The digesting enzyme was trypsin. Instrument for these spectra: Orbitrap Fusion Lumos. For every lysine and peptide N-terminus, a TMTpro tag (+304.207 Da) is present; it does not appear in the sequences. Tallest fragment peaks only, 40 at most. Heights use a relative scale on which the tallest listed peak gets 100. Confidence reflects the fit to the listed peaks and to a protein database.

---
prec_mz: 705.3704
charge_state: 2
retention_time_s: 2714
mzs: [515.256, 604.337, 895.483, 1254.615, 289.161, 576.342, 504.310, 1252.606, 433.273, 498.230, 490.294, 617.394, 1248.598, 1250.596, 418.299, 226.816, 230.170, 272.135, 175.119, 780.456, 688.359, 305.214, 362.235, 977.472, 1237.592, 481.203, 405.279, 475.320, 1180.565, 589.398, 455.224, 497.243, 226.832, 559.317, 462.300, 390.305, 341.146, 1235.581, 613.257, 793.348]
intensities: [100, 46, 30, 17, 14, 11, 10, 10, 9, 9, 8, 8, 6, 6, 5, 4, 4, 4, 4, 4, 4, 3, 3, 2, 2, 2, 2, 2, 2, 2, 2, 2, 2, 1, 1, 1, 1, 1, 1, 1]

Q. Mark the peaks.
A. 175.119 (y1) | 272.135 (y2-NH3) | 289.161 (y2) | 305.214 (tag ion) | 341.146 (internal PEN) | 405.279 (a1) | 433.273 (b1) | 497.243 (y4-H2O) | 498.230 (y4-NH3) | 504.310 (b2) | 515.256 (y4) | 589.398 (a3) | 613.257 (y5-NH3) | 617.394 (b3) | 780.456 (b4) | 793.348 (y6) | 895.483 (b5) | 977.472 (y8)

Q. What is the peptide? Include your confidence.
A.
1. QAIYDPENR [very high]

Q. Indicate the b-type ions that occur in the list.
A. b1, b2, b3, b4 and b5.

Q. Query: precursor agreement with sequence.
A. Calculation gives m/z 705.3708, hence an error of -0.6 ppm.